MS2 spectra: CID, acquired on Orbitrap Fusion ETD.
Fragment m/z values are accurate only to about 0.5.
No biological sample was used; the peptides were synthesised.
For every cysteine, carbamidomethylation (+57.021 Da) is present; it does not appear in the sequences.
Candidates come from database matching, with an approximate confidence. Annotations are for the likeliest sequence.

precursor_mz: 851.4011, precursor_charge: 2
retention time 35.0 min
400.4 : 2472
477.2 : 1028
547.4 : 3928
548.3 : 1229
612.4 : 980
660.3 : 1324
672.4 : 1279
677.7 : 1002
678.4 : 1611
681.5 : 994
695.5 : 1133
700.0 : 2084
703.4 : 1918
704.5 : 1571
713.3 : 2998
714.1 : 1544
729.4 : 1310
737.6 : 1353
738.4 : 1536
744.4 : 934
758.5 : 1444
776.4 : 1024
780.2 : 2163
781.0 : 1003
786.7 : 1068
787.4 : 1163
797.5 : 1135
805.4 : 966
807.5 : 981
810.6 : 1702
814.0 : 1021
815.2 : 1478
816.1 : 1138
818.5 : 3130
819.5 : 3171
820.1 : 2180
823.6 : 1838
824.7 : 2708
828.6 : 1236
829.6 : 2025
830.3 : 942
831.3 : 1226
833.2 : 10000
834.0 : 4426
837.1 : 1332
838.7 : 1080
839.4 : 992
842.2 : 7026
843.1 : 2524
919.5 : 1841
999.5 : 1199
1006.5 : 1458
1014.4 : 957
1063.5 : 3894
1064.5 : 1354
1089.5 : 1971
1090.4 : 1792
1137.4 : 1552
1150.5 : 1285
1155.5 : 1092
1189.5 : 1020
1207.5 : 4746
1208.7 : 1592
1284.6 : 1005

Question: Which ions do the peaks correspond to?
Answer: 400.4 = y4, 547.4 = y5, 703.4 = y7, 818.5 = y8, 919.5 = y9, 1006.5 = y10, 1063.5 = y11, 1150.5 = y12, 1207.5 = y13, 713.3 = y15(2+), 999.5 = b10, 1155.5 = b12, 477.2 = b4-H2O, 1137.4 = b12-H2O, 1284.6 = b13-H2O, 842.2 = parent-H2O(2+), 548.3 = y5+i, 1064.5 = y11+i, 1208.7 = y13+i

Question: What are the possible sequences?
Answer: EFAM(ox)GSGSTDGVFGPVK
Confidence in the match: 90%

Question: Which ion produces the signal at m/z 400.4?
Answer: At m/z 400.4 the ion is y4, which denotes the last 4 residues (GPVK), charge 1+.

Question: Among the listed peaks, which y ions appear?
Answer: y4, y5, y7, y8, y9, y10, y11, y12, y13 and y15.

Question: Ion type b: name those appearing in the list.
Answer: b10 and b12.